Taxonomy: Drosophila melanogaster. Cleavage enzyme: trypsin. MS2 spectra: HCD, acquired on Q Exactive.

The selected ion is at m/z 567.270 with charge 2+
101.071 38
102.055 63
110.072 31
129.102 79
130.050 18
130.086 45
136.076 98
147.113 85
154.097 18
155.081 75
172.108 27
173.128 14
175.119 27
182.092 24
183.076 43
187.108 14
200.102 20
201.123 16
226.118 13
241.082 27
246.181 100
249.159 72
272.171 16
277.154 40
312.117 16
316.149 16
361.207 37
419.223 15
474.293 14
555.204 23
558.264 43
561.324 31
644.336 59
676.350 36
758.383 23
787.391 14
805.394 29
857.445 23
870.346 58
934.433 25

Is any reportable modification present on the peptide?
No modifications to list.

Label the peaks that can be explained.
ion	m/z
y1 +K	147.11
y2 +V	246.18
y3 +D	361.21
y4 +L	474.29
y5 +S	561.32
y6 +D	676.35
y7 +E	805.39
y8 +E	934.43
b2 +QA	200.10
y1-H2O	129.10
y1-NH3	130.09
b2-H2O	182.09
b2-NH3	183.08
b3-NH3	312.12
b5-H2O	555.20
b8-H2O	870.35
a1	101.07
a2	172.11
precursor-H2O²⁺	558.26
int SL-CO	173.13
int SL	201.12
int DSL	316.15
E immonium	102.06

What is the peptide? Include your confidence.
QAEEDSLDVK (prob. 0.99)

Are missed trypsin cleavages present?
Zero.